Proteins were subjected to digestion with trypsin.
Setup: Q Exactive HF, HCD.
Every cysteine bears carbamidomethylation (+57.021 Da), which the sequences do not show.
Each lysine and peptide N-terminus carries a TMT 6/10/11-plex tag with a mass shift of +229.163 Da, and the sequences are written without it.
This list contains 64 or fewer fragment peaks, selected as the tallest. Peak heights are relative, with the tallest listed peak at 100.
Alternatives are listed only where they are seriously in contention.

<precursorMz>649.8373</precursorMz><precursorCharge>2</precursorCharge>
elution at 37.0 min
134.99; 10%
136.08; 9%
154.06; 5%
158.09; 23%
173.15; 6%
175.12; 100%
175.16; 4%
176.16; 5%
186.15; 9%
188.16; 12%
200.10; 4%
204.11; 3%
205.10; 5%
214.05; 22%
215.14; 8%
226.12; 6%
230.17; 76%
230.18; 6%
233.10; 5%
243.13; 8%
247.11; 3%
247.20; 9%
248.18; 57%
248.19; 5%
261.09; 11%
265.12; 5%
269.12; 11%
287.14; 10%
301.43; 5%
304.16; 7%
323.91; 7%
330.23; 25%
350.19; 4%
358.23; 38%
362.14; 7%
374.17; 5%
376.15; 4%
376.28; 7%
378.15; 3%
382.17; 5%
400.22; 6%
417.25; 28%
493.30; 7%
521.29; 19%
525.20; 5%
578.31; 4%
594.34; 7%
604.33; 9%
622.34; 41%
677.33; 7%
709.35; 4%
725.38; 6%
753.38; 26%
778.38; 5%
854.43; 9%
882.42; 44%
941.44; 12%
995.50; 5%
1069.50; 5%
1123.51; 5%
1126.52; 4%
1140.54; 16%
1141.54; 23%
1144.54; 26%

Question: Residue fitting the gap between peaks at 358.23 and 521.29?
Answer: Taking the difference yields 163.06, in agreement with tyrosine (Y), residue mass 163.06.

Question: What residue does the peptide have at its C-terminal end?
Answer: R (arginine).

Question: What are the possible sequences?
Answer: QYTMELER
Conf.: 0.99

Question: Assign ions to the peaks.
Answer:
* 136.08 = Y immonium
* 158.09 = y1-NH3
* 175.12 = y1
* 205.10 = internal TM-CO
* 215.14 = internal EL-CO
* 230.17 = intact tag
* 233.10 = internal TM
* 243.13 = internal EL
* 247.11 = internal YT-H2O
* 261.09 = internal ME
* 265.12 = internal YT
* 287.14 = y2-NH3
* 304.16 = y2
* 330.23 = a1
* 358.23 = b1
* 362.14 = internal TME
* 374.17 = internal MEL
* 400.22 = y3-NH3
* 417.25 = y3
* 493.30 = a2
* 521.29 = b2
* 525.20 = internal YTME
* 594.34 = a3
* 604.33 = b3-H2O
* 622.34 = b3
* 677.33 = y5
* 725.38 = a4
* 753.38 = b4
* 778.38 = y6
* 854.43 = a5
* 882.42 = b5
* 941.44 = y7
* 995.50 = b6

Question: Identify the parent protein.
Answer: UDP-N-acetylglucosamine--peptide N-acetylglucosaminyltransferase 110 kDa subunit (Ogt, Q8CGY8), residues 1011 to 1018.

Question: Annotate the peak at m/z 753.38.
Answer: The ion b4 gives the peak at m/z 753.38; it corresponds to the first 4 residues (QYTM), charge 1+.